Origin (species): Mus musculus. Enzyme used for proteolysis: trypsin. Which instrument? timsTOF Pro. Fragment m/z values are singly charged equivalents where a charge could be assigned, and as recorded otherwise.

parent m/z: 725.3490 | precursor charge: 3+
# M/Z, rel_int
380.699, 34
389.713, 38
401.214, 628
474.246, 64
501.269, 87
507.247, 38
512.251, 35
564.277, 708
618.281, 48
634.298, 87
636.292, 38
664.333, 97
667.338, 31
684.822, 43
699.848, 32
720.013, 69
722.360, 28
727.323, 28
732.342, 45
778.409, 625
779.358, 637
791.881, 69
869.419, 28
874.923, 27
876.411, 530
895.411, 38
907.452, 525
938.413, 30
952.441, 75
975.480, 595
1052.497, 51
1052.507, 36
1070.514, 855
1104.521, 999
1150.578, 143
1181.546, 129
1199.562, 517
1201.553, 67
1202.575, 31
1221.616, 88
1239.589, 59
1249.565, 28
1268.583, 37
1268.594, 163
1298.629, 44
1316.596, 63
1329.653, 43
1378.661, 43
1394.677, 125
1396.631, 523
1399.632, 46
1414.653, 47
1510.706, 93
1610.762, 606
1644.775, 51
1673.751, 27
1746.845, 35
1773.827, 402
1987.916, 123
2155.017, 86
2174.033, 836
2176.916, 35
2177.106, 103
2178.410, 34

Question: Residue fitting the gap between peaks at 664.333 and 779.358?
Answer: With a residue mass of 115.027, aspartate (D) matches the gap of 115.025.

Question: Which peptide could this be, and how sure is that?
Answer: KTDGVYDPVEYEK[hydroxyisobutyryl]YPER (0.90)

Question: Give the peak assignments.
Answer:
401.21,y(3) +PER
564.28,y(4) +Y
778.41,y(5) +K[hydroxyisobutyryl]
389.71,y(5)++
907.45,y(6) +E
1070.51,y(7) +Y
1199.56,y(8) +E
1298.63,y(9) +V
1510.71,y(11) +DP
501.27,b(5)
664.33,b(6) +Y
779.36,b(7) +D
876.41,b(8) +P
975.48,b(9) +V
1104.52,b(10) +E
634.30,b(11)++ +Y
1396.63,b(12) +E
1610.76,b(13) +K[hydroxyisobutyryl]
1773.83,b(14) +Y
380.70,y(5)-H2O++
1052.51,y(7)-H2O
1181.55,y(8)-H2O
1378.66,y(10)-NH3
1249.57,b(11)-H2O
2174.03,precursor
507.25,internal YEK[hydroxyisobutyryl]
618.28,internal PVEYE
636.29,internal EYEK[hydroxyisobutyryl]

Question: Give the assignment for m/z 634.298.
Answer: m/z 634.298 = b(11)++; the first 11 residues (KTDGVYDPVEY), charge 2+.

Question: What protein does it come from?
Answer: Alpha-aminoadipic semialdehyde synthase, mitochondrial (Aass, Q99K67), residues 274 to 290.